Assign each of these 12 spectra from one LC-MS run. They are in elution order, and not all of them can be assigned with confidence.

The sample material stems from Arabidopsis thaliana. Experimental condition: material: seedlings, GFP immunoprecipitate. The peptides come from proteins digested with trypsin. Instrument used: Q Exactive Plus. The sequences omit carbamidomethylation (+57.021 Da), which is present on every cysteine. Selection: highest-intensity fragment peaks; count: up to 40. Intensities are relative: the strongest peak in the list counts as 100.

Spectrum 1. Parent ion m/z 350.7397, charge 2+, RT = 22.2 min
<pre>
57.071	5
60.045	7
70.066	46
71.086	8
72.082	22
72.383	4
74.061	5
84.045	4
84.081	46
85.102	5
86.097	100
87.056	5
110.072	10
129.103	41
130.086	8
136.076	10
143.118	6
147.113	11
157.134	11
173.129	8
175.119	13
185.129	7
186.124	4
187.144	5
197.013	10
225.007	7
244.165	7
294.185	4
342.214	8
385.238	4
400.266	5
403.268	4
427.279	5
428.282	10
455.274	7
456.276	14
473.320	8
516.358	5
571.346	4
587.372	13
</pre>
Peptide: IAIAGKK
Match confidence: about even, 40%
Lower-ranked matches: none in contention
Peaks accounted for:
<pre>
57.071	5 unknown
60.045	7 unknown
70.066	46 unknown
71.086	8 unknown
72.082	22 unknown
72.383	4 unknown
74.061	5 unknown
84.045	4 unknown
84.081	46 Imm-K-NH3
85.102	5 unknown
86.097	100 Imm-L/I
87.056	5 unknown
110.072	10 unknown
129.103	41 y1-H2O
130.086	8 y1-NH3
136.076	10 unknown
143.118	6 unknown
147.113	11 y1
157.134	11 a2
173.129	8 unknown
175.119	13 unknown
185.129	7 b2
186.124	4 unknown
187.144	5 unknown
197.013	10 unknown
225.007	7 unknown
244.165	7 unknown
294.185	4 unknown
342.214	8 unknown
385.238	4 unknown
400.266	5 unknown
403.268	4 y4
427.279	5 unknown
428.282	10 unknown
455.274	7 unknown
456.276	14 unknown
473.320	8 unknown
516.358	5 y5
571.346	4 unknown
587.372	13 unknown
</pre>

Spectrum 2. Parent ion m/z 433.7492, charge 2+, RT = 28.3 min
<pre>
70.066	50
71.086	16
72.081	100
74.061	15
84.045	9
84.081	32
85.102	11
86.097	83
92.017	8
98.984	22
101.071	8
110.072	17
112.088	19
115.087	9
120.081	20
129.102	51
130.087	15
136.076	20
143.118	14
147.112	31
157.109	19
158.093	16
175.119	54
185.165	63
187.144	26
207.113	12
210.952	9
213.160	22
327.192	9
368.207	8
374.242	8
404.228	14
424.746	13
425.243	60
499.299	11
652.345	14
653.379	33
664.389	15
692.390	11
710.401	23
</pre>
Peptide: RPNPAGVR
Match confidence: less likely, 30%
Lower-ranked matches: none in contention
Peaks accounted for:
<pre>
70.066	50 Imm-P
71.086	16 unknown
72.081	100 Imm-V
74.061	15 unknown
84.045	9 unknown
84.081	32 unknown
85.102	11 unknown
86.097	83 unknown
92.017	8 unknown
98.984	22 unknown
101.071	8 unknown
110.072	17 unknown
112.088	19 Imm-R-NH3
115.087	9 unknown
120.081	20 unknown
129.102	51 unknown
130.087	15 unknown
136.076	20 unknown
143.118	14 unknown
147.112	31 unknown
157.109	19 y1-H2O
158.093	16 y1-NH3
175.119	54 y1
185.165	63 unknown
187.144	26 unknown
207.113	12 unknown
210.952	9 unknown
213.160	22 unknown
327.192	9 unknown
368.207	8 b3
374.242	8 unknown
404.228	14 unknown
424.746	13 p-H2O++
425.243	60 p-NH3++
499.299	11 y5
652.345	14 unknown
653.379	33 unknown
664.389	15 a7
692.390	11 b7
710.401	23 y7
</pre>

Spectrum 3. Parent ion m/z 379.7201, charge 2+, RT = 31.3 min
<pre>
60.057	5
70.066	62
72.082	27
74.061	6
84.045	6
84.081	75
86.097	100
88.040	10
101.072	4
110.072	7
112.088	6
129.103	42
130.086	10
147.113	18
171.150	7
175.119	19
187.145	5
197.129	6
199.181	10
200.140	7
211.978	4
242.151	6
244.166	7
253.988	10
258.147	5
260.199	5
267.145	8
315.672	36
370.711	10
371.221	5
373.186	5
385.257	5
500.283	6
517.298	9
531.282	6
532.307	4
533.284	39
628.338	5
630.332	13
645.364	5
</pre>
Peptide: no peptide assigned

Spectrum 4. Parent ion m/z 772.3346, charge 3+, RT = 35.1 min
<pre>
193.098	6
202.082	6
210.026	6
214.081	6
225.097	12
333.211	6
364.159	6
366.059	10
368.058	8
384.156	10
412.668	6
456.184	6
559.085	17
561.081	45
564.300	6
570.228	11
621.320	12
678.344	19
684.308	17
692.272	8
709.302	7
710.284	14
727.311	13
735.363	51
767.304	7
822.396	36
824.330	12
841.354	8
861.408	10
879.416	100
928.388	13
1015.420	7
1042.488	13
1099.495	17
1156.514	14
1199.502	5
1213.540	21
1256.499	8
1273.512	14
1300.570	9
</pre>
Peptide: not identified

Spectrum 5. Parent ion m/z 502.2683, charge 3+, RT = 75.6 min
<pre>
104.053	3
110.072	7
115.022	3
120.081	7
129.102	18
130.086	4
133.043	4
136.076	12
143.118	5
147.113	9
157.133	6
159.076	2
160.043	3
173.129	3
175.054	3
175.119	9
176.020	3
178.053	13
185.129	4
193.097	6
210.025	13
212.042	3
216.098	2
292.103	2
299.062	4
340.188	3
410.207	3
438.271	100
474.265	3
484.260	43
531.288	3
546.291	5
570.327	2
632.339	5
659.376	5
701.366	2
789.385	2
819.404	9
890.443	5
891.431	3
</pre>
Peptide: SGKSPIMTATDVAAR
Match confidence: more likely than not, 70%
Lower-ranked matches: none in contention
Peaks accounted for:
<pre>
104.053	3 Imm-M
110.072	7 unknown
115.022	3 unknown
120.081	7 unknown
129.102	18 unknown
130.086	4 unknown
133.043	4 unknown
136.076	12 unknown
143.118	5 unknown
147.113	9 unknown
157.133	6 unknown
159.076	2 unknown
160.043	3 unknown
173.129	3 unknown
175.054	3 unknown
175.119	9 y1
176.020	3 unknown
178.053	13 unknown
185.129	4 unknown
193.097	6 unknown
210.025	13 unknown
212.042	3 unknown
216.098	2 unknown
292.103	2 unknown
299.062	4 unknown
340.188	3 unknown
410.207	3 unknown
438.271	100 unknown
474.265	3 unknown
484.260	43 unknown
531.288	3 y5
546.291	5 unknown
570.327	2 b6
632.339	5 y6
659.376	5 unknown
701.366	2 b7
789.385	2 unknown
819.404	9 unknown
890.443	5 unknown
891.431	3 unknown
</pre>

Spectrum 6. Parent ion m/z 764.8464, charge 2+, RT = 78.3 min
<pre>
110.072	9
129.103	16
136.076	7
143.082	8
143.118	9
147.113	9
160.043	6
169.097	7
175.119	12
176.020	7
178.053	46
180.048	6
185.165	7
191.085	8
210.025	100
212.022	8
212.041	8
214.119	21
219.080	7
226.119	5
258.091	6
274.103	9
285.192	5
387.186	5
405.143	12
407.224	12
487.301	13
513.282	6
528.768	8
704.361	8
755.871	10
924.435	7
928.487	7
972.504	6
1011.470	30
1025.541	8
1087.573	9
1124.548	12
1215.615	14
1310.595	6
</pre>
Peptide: MSGEISGYSDQLNK
Match confidence: highly likely, 90%
Lower-ranked matches: none in contention
Explained intensity: 27%
Peaks accounted for:
<pre>
110.072	9 unknown
129.103	16 y1-H2O
136.076	7 Imm-Y
143.082	8 unknown
143.118	9 unknown
147.113	9 y1
160.043	6 unknown
169.097	7 unknown
175.119	12 unknown
176.020	7 unknown
178.053	46 unknown
180.048	6 unknown
185.165	7 unknown
191.085	8 a2
210.025	100 unknown
212.022	8 unknown
212.041	8 unknown
214.119	21 unknown
219.080	7 b2
226.119	5 unknown
258.091	6 b3-H2O
274.103	9 SGE internal
285.192	5 unknown
387.186	5 SGEI internal
405.143	12 b4
407.224	12 unknown
487.301	13 unknown
513.282	6 unknown
528.768	8 unknown
704.361	8 y6
755.871	10 unknown
924.435	7 y8
928.487	7 unknown
972.504	6 unknown
1011.470	30 y9
1025.541	8 unknown
1087.573	9 unknown
1124.548	12 y10
1215.615	14 unknown
1310.595	6 unknown
</pre>

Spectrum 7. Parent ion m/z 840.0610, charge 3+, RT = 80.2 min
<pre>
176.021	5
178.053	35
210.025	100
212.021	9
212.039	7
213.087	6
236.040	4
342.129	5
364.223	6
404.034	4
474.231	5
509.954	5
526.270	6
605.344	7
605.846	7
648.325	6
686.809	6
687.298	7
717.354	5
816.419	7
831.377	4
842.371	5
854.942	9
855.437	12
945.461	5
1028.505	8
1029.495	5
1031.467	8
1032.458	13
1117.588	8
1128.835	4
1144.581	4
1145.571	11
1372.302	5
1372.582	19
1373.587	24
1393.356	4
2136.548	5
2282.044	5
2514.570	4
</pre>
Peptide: unidentified

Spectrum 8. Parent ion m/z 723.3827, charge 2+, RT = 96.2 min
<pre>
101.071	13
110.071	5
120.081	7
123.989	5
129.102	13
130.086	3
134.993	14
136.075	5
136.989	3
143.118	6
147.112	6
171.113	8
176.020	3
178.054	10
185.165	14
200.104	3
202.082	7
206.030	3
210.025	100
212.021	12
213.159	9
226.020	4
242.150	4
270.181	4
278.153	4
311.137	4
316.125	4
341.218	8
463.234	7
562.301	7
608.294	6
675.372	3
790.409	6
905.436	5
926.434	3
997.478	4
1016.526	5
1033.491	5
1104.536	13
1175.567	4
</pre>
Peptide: no confident match

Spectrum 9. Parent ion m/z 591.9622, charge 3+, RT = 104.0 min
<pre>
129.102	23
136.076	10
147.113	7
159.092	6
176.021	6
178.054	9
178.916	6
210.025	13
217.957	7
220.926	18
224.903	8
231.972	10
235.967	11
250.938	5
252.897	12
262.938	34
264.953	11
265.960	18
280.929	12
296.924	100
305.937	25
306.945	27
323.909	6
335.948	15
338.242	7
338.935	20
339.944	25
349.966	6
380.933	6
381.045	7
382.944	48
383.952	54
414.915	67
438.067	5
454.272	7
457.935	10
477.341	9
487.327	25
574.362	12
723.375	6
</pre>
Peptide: no confident match

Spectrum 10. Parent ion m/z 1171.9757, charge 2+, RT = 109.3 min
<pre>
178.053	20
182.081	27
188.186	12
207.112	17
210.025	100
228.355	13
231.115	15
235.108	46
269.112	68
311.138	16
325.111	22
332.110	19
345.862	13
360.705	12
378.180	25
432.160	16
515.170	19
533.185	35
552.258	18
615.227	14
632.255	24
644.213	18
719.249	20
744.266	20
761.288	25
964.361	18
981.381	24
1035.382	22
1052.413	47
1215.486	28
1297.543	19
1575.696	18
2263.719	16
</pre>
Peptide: AYVDSNSDEAYVESNSDEVSY
Match confidence: highly likely, 90%
Lower-ranked matches: none in contention
Explained intensity: 38%
Peaks accounted for:
<pre>
178.053	20 unknown
182.081	27 y1
188.186	12 unknown
207.112	17 a2
210.025	100 unknown
228.355	13 unknown
231.115	15 unknown
235.108	46 b2
269.112	68 y2
311.138	16 unknown
325.111	22 unknown
332.110	19 SDE internal
345.862	13 unknown
360.705	12 unknown
378.180	25 unknown
432.160	16 unknown
515.170	19 unknown
533.185	35 unknown
552.258	18 unknown
615.227	14 unknown
632.255	24 unknown
644.213	18 unknown
719.249	20 unknown
744.266	20 unknown
761.288	25 unknown
964.361	18 b9-NH3
981.381	24 b9
1035.382	22 b10-NH3
1052.413	47 b10
1215.486	28 b11
1297.543	19 unknown
1575.696	18 unknown
2263.719	16 unknown
</pre>

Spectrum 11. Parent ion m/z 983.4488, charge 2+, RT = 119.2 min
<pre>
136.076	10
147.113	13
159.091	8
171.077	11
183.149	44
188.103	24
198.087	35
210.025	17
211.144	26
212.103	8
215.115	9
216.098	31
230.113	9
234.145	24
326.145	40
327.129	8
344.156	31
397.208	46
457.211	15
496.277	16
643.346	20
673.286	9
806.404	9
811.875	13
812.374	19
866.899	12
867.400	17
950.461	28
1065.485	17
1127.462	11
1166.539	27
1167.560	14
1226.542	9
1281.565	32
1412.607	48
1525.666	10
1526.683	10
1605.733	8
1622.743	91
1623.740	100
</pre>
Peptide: no peptide assigned

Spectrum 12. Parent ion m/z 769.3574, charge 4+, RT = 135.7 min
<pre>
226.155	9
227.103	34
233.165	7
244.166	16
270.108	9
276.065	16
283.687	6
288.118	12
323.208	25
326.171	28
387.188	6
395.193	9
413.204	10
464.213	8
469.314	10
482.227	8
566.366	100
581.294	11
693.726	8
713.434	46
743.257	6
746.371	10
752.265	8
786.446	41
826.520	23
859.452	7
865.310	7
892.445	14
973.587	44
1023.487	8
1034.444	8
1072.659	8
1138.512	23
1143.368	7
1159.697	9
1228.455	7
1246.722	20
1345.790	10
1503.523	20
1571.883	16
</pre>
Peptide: no reliable match